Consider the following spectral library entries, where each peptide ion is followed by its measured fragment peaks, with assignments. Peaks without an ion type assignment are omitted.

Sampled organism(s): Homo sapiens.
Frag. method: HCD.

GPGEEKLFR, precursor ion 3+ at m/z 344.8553
> 120.081(38) immonium F
> 127.087(608) a2
> 155.082(214) b2
> 157.109(15) y1-H2O
> 158.093(29) y1-NH3
> 159.077(213) int GE-CO
> 175.120(245) y1
> 187.072(243) int GE
> 212.104(29) b3
> 218.140(58) y3++
> 240.135(158) int EK-H2O
> 258.146(27) int EK
> 273.676(42) y4-NH3++
> 282.187(74) y4++
> 284.125(109) int PGE
> 305.163(38) y2-NH3
> 316.116(33) int GEE
> 322.188(585) y2
> 325.848(645) y8+++
> 337.704(329) y5-H2O++
> 346.709(122) y5++
> 353.219(22) int EKL-H2O
> 371.233(13) int EKL
> 402.225(175) y6-H2O++
> 411.232(31) y6++
> 413.168(87) int PGEE
> 418.247(24) y3-NH3
> 430.736(121) y7-H2O++
> 435.273(724) y3
> 439.742(999) y7++
> 488.268(108) y8++
> 541.264(32) int PGEEK
> 546.342(14) y4-NH3
> 563.369(341) y4
> 674.400(47) y5-H2O
> 692.411(344) y5
> 878.476(64) y7
P(correct): 0.99

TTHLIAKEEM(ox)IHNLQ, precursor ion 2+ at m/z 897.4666
> 110.071(368) immonium H
> 147.076(86) y1
> 200.139(86) int AK
> 223.155(139) int HL-CO
> 239.114(74) int TH
> 251.150(319) int HL
> 252.109(174) int HN
> 322.151(267) b3-H2O
> 340.161(999) b3
> 364.234(114) int HLI
> 365.194(102) int IHN
> 425.251(169) a4
> 453.245(793) b4
> 511.262(296) y4
> 538.334(68) a5
> 566.329(227) b5
> 624.343(53) y5
> 637.369(119) b6
> 710.863(52) b12++
> 767.885(137) b13++
> 894.498(57) b8
> 1023.536(55) b9
> 1093.563(75) y9-CH4SO
> 1157.544(69) y9
> 1164.602(152) y10-CH4SO
> 1170.562(61) b10
> 1228.601(110) y10
> 1277.687(104) y11-CH4SO
> 1283.648(51) b11
> 1341.684(116) y11
P(correct): 0.99

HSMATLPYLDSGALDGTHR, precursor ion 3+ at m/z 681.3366
> 110.073(192) immonium H
> 136.077(87) immonium Y
> 175.121(191) y1
> 201.125(42) int LD-CO
> 216.100(43) int SGA
> 225.100(161) b2
> 229.120(65) int LD
> 233.130(215) int PY-CO
> 261.125(197) int PY
> 321.161(42) b6++
> 349.685(69) y6++
> 356.142(46) b3
> 369.687(268) b7++
> 374.212(131) int LPY
> 413.714(51) y8++
> 427.179(65) b4
> 451.220(47) b8++
> 457.232(117) y9++
> 470.252(617) y4
> 489.239(383) int PYLD
> 507.757(59) b9++
> 510.216(198) b5-H2O
> 514.745(63) y10++
> 528.227(167) b5
> 571.286(61) y11++
> 585.279(438) y5
> 613.318(120) a6
> 623.303(536) b6-H2O
> 641.313(999) b6
> 675.332(37) p-H2O+++
> 692.346(55) y13-H2O++
> 698.365(360) y6
> 701.348(169) y13++
> 769.402(185) y7
> 826.424(408) y8
> 873.438(70) a8
> 883.420(133) b8-H2O
> 901.431(425) b8
> 913.450(587) y9
> 1010.471(81) y10-H2O
> 1014.520(60) b9
> 1028.485(730) y10
> 1141.570(240) y11
> 1304.631(72) y12
> 1401.689(100) y13
P(correct): 0.99

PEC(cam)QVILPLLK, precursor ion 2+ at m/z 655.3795
> 147.112(285) y1
> 183.149(170) int LP-CO
> 199.107(397) a2
> 211.144(203) int LP
> 227.102(428) b2
> 242.186(70) y2-H2O
> 260.196(344) y2
> 289.095(169) int C(cam)Q
> 324.227(179) int ILP
> 359.140(66) a3
> 373.279(62) y3
> 387.132(305) b3
> 470.333(999) y4
> 501.248(134) int C(cam)QVI
> 515.190(287) b4
> 542.336(73) y9++
> 583.416(333) y5
> 586.261(113) a5
> 614.254(385) b5
> 696.501(434) y6
> 699.347(62) a6
> 727.341(360) b6
> 795.569(317) y7
> 840.427(386) b7
> 906.608(97) y8-NH3
> 923.633(165) y8
> 937.473(77) b8
> 1050.558(118) b9
> 1083.658(388) y9
> 1212.706(163) y10
P(correct): 0.99

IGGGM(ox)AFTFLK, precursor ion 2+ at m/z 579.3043
> 84.081(75) immonium K-NH3
> 86.097(999) immonium L/I
> 120.081(348) immonium F
> 129.103(94) y1-H2O
> 130.087(73) y1-NH3
> 143.118(50) a2
> 147.113(122) y1
> 171.113(88) b2
> 172.072(21) int GGG
> 205.065(16) int GM(ox)
> 228.136(30) b3
> 242.186(10) y2-H2O
> 249.124(28) int FT
> 260.197(58) y2
> 262.086(20) int GGM(ox)
> 302.151(16) int AFT-H2O
> 319.109(20) int GGGM(ox)
> 320.161(18) int AFT
> 407.265(50) y3
> 508.312(69) y4
> 655.384(62) y5
> 726.419(57) y6
> 980.518(111) y10-CH4SO
> 1044.518(47) y10
P(correct): 0.99

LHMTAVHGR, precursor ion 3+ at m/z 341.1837
> 145.098(63) int TA-CO
> 158.093(46) y1-NH3
> 173.092(80) int TA
> 175.119(283) y1
> 185.104(628) y3++
> 195.088(48) int HG
> 205.101(103) int MT-CO
> 215.085(86) int MT-H2O
> 215.114(48) y2-NH3
> 223.156(189) a2
> 232.141(646) y2
> 233.096(73) int MT
> 234.638(121) y4++
> 237.135(44) int VH
> 241.112(61) int HM-CO
> 251.151(392) b2
> 269.107(288) int HM
> 270.157(62) y5++
> 286.123(117) int MTA-H2O
> 303.489(390) y8+++
> 304.134(48) int MTA
> 320.681(134) y6++
> 352.145(42) int HMT-H2O
> 352.174(183) y3-NH3
> 369.200(999) y3
> 370.155(120) int HMT
> 382.192(112) b3
> 386.201(60) y7++
> 409.219(29) int TAVH
> 441.192(254) int HMTA
> 451.242(35) y4-NH3
> 465.228(57) b4-H2O
> 468.268(300) y4
> 483.240(51) b4
> 522.279(33) y5-NH3
> 536.266(47) b5-H2O
> 539.306(361) y5
> 554.276(53) b5
> 622.343(28) y6-H2O
> 623.325(36) y6-NH3
> 640.354(522) y6
> 771.395(162) y7
P(correct): 0.99